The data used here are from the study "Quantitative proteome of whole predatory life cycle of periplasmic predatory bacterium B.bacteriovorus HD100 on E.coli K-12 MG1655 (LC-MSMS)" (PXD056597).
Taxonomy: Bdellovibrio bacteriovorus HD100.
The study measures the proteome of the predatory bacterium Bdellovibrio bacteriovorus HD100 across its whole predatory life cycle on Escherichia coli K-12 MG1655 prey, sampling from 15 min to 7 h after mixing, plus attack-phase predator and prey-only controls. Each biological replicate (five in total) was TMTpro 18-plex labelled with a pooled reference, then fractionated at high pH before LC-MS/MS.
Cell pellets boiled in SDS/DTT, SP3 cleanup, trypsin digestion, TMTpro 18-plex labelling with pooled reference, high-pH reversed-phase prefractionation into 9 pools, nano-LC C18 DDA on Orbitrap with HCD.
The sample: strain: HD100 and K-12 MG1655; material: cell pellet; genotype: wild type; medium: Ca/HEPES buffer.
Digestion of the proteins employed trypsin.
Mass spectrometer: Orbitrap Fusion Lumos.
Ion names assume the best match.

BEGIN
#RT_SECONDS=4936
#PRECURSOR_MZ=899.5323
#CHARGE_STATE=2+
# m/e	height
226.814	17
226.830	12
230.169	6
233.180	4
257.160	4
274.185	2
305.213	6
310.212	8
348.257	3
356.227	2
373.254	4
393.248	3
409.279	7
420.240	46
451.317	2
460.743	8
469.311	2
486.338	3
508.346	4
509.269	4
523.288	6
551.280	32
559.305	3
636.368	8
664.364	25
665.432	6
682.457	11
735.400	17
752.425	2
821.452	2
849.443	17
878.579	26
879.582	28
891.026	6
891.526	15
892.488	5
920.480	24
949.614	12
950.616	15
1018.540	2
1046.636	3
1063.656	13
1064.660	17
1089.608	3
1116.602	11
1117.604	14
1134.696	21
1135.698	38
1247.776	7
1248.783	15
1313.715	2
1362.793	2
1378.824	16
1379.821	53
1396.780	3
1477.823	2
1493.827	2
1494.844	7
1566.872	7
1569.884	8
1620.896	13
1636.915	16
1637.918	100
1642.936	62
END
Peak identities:
| m/z | ion |
|---|---|
| 274.19 | y2 +VR |
| 373.25 | y3 +V |
| 486.34 | y4 +I |
| 682.46 | y6 +PV |
| 878.58 | y8 +PV |
| 949.61 | y9 +A |
| 1063.66 | y10 +N |
| 1134.70 | y11 +A |
| 1247.78 | y12 +I |
| 1378.82 | y13 +M |
| 420.24 | b1 +(tmtpro)-D |
| 551.28 | b2 +M |
| 664.36 | b3 +I |
| 735.40 | b4 +A |
| 849.44 | b5 +N |
| 920.48 | b6 +A |
| 1116.60 | b8 +PV |
| 257.16 | y2-NH3 |
| 356.23 | y3-NH3 |
| 469.31 | y4-NH3 |
| 665.43 | y6-NH3 |
| 1046.64 | y10-NH3 |
| 523.29 | a2 |
| 636.37 | a3 |
| 821.45 | a5 |
| 892.49 | a6 |
| 310.21 | int. PVI |
| 393.25 | int. PVPV |
| 409.28 | int. VPVI |
| 508.35 | int. PVIVV |
| 305.21 | cleaved tag |
| 879.58 | y8 iso1 |
| 1064.66 | y10 iso1 |
| 1117.60 | b8 iso1 |
Best candidate: (tmtpro)-DMIANAPVPVIVVR, probability 0.99
PTMs: a TMTpro tag on the N-terminus | Formula: C75[13C]7H141N19[15N]2O21S | Precursor error: -0.4 ppm | Matched intensity: 49% | Backbone bonds with an ion: 10 of 13 | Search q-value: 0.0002 | Source protein: Universal stress protein (Bd3193, Q6MIG5) | Residues whose order the peaks leave open: P7-V8, P9-V10, V13-R14